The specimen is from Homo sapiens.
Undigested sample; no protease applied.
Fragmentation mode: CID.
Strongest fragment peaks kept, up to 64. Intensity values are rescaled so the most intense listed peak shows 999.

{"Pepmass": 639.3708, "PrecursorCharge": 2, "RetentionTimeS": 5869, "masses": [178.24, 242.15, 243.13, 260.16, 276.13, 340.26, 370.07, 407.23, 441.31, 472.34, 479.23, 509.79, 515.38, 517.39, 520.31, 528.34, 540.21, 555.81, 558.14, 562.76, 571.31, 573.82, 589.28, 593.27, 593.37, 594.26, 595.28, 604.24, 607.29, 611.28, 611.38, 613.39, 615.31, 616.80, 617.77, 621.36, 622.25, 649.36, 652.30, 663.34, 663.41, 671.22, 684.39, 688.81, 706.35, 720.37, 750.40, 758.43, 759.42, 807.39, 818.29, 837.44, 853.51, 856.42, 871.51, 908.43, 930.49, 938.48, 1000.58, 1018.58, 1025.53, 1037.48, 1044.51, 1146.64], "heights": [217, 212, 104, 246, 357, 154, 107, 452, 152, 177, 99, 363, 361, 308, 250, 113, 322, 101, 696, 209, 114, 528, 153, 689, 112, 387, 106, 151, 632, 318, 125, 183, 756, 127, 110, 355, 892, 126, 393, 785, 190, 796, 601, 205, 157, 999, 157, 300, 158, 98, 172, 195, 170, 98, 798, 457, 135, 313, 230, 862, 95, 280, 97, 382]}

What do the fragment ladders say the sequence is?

Precursor m/z = 639.3708, charge = 2+, neutral mass = 1276.727 Da.

With water plus a proton (19.018) as the starting point, the y ladder from the C-terminus reads:
y2 260.16: +241.14 = a gap (could be L/I + Q, in either order)
y3 407.23: +147.07 = F
y4 520.31: +113.08 = L/I
y5 649.36: +129.05 = E
y6 750.40: +101.04 = T
y7 837.44: +87.04 = S
y8 938.48: +101.04 = T
Mass difference, last y ion to MH+: 339.25 = a gap, left open

Series: b; read from: N-terminus; start: a proton (1.007):
b 340.26: +339.25 = a gap, left open
b 441.31: +101.05 = T
b 528.34: +87.03 = S
b 758.43: +230.09 = a gap (could be E + T, or M + V, in either order)
b 871.51: +113.08 = L/I
b 1018.58: +147.07 = F
b 1146.64: +128.06 = Q
From the end of the b ladder to the whole peptide (MH+, less water): 113.08 = L/I

Together the steps give <339.25>TSTELFQL, with each open stretch written as its mass. I and L are not distinguished.

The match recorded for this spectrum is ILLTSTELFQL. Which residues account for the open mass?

339.25 = ILL (calculated 339.252)
The peptide's calculated mass is 1276.728 Da.

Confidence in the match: 0.99
Annotated peaks: b9 = 1018.58 | b8 = 871.51 | y3 = 407.23 | b10 = 1146.64 | y8 = 938.48 | b7 = 758.43 | y4 = 520.31 | y2 = 260.16 | b9-H2O = 1000.58 | y2-H2O = 242.15 | y7 = 837.44 | b8-H2O = 853.51 | y6 = 750.40 | b3 = 340.26 | b4 = 441.31 | y5 = 649.36 | b6-H2O = 611.38 | b5 = 528.34 | y2-NH3 = 243.13
Probably co-isolated: AEFPGLPEALSF/2 at m/z 639.32, with b6 = 615.31 | y6 = 663.34 | y9 = 930.49 | b10 = 1025.53